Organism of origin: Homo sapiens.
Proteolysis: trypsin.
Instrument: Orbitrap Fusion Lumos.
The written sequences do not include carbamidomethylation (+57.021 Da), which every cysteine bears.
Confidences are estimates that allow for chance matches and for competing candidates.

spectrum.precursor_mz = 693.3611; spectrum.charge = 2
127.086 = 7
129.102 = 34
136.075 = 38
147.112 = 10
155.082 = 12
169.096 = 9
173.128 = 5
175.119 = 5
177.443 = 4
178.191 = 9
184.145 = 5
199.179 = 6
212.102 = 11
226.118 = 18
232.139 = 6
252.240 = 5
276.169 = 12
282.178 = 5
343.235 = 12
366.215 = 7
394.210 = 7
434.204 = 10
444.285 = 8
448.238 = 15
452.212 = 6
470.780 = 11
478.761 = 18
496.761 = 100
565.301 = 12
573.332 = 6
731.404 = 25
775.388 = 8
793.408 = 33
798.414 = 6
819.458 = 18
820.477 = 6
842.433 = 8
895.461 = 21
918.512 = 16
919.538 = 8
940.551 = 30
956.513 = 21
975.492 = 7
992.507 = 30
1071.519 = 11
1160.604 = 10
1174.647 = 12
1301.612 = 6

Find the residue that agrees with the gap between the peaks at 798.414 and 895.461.
The match is proline (P): gap 97.047, residue mass 97.053.

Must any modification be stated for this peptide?
No, none.

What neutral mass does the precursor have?
1384.708 Da, which is the difference m/z − 1.00728 multiplied by 2.

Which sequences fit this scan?
GPAPAPPGPVSPEGR 99%

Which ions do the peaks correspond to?
  127.086 a2
  155.082 b2
  175.119 y1
  226.118 b3
  232.139 y2
  366.215 a5
  394.210 b5
  448.238 y9++
  496.761 y10++
  798.414 y8
  895.461 y9
  975.492 y10-NH3
  992.507 y10
  1160.604 y12

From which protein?
ADP-dependent glucokinase (ADPGK, Q9BRR6), residues 42 to 56.